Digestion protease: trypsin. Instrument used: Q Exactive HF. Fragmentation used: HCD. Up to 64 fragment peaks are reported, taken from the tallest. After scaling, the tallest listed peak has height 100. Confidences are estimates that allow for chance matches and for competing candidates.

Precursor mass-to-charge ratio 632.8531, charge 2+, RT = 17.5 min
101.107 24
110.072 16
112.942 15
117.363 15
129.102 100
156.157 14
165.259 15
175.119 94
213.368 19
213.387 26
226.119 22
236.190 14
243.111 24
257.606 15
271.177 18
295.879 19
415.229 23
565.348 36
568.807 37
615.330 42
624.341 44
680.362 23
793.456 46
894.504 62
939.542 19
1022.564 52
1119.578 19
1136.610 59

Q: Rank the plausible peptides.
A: KNQTLDYVKR
Posterior probability: 99%

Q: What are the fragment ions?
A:
175.119: y1
894.504: y7
1136.610: y9
1022.564: y8
793.456: y6
624.341: prec-NH3++
568.807: y9++
565.348: y4
101.107: a1
226.119: b2-NH3
1119.578: y9-NH3